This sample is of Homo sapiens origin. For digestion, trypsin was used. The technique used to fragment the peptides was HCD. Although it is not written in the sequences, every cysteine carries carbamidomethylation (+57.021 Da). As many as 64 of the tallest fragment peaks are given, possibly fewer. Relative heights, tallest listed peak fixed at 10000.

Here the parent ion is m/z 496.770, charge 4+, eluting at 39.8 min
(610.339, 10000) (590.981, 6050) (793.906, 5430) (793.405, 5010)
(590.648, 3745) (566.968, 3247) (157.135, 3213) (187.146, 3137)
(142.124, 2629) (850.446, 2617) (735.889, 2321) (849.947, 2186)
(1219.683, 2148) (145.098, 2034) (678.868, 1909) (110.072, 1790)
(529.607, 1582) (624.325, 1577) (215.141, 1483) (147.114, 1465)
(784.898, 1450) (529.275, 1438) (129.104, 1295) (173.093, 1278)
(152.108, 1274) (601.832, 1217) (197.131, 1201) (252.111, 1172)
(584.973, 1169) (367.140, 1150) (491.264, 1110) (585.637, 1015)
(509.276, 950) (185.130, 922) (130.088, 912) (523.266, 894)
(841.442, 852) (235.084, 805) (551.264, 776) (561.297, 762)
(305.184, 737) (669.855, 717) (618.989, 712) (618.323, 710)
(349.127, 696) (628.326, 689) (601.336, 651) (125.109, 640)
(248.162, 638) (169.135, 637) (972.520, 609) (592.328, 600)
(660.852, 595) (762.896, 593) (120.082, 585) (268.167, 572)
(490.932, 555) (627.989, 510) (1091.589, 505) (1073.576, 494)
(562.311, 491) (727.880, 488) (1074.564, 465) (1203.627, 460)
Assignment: LTAIDNHPMNRVLGFGTK
Match confidence: confident
Other contenders: none in contention
Modifications: none
Chemical formula: C87H142N26O25S
Protein's organism: Homo sapiens
Observed mass: 1983.051 Da
Identified fragments:
147.11 → y1
248.16 → y2
305.18 → y3
509.28 → y5
1219.68 → y11
610.34 → y11²⁺
678.87 → y12²⁺
735.89 → y13²⁺
490.93 → y13³⁺
793.41 → y14²⁺
529.28 → y14³⁺
849.95 → y15²⁺
566.97 → y15³⁺
590.65 → y16³⁺
624.33 → y17³⁺
215.14 → b2
129.10 → y1-H2O
130.09 → y1-NH3
491.26 → y5-H2O
601.34 → y11-H2O²⁺
601.83 → y11-NH3²⁺
784.90 → y14-NH3²⁺
841.44 → y15-NH3²⁺
197.13 → b2-H2O
268.17 → b3-H2O
187.15 → a2
145.10 → TA-CO internal
157.14 → AI-CO internal
173.09 → TA internal
185.13 → AI internal
252.11 → NH internal
367.14 → DNH internal
110.07 → immonium H
120.08 → immonium F
529.61 → y14³⁺+i
590.98 → y16³⁺+i
793.91 → y14²⁺+i
850.45 → y15²⁺+i